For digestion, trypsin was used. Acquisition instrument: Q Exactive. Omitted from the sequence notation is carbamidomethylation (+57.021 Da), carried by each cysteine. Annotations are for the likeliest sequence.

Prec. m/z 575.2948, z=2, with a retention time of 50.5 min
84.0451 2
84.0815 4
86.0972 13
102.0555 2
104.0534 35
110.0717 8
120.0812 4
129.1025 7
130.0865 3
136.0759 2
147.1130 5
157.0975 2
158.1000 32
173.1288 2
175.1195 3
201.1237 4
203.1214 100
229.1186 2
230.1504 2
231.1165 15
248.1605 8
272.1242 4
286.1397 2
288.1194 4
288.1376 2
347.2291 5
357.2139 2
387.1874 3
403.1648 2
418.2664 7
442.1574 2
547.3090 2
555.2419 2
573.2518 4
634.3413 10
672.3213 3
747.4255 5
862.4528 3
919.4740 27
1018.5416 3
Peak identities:
ion	m/z
y1	147.1130
y2	248.1605
y3	347.2291
y4	418.2664
y5	547.3090
y6	634.3413
y7	747.4255
y8	862.4528
y9	919.4740
y10	1018.5416
b2	231.1165
b3	288.1376
b4	403.1648
y1-H2O	129.1025
y1-NH3	130.0865
y2-H2O	230.1504
a2	203.1214
int(VG)	157.0975
int(IS-CO)	173.1288
int(IS)	201.1237
int(DI)	229.1186
int(VGD)	272.1242
int(GDI)	286.1397
int(SEA)	288.1194
int(SEAV)	387.1874
immonium E-H2O	84.0451
immonium K-NH3	84.0815
immonium L/I	86.0972
immonium E	102.0555
immonium M	104.0534
Call: MVGDISEAVTK (prob. 0.99)
Modifications: none
Calculated monoisotopic mass: 1148.5747 Da
Error: +0.3 ppm
Backbone bonds with an ion: 10 of 10
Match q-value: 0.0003
Measured neutral mass: 1148.575 Da
Specificity: one end was not made by the enzyme